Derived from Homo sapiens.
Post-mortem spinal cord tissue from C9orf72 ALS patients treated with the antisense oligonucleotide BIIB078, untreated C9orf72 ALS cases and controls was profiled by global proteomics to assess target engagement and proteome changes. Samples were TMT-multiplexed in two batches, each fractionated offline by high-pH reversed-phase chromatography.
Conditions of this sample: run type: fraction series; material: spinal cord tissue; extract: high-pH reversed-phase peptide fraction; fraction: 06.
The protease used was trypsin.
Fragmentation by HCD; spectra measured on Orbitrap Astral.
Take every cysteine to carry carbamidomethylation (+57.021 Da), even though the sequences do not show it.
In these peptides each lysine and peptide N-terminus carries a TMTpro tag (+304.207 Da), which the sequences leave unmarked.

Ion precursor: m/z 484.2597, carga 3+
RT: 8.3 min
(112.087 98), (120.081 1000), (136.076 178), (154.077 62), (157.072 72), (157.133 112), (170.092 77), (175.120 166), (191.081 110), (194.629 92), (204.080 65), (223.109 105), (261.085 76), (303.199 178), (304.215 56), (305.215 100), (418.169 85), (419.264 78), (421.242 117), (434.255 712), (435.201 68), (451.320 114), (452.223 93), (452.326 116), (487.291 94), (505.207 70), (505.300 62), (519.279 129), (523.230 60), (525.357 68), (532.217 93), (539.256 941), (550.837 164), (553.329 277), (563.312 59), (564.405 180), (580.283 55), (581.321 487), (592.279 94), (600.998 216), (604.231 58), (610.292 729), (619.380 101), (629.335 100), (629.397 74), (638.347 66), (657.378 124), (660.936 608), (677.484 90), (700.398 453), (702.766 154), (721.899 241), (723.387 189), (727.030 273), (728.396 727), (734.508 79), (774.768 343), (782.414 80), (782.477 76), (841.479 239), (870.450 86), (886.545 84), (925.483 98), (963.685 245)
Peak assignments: 175.120: y1+ +R, 452.223: y3+ +YN, 539.256: y4+ +S, 610.292: y5+ +A, 723.387: y6+ +L, 870.450: y7+ +F, 434.255: b1+ +E, 581.321: b2+ +F, 728.396: b3+ +F, 841.479: b4+ +L, 435.201: y3-NH3+, 592.279: y5-H2O+, 563.312: b2-H2O+, 553.329: a2+, 700.398: a3+, 112.087: Imm-R-NH3, 120.081: Imm-F, 136.076: Imm-Y, 305.215: cleaved tag
Peptide matches:
1. EFFLASYNR	confident, 99%
PTMs: only the fixed ones; Formula: C62[13C]7H100N14[15N]2O18; Calculated monoisotopic mass: 1449.7577 Da; Error: -0.3 ppm; Backbone bonds with an ion: 7 of 8; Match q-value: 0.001; Protein match: Tubulin--tyrosine ligase (TTL, Q8NG68); Residues: 129-137; Organism: Homo sapiens; Precursor neutral mass: 1449.757 Da; Order taken from the database: Y7-N8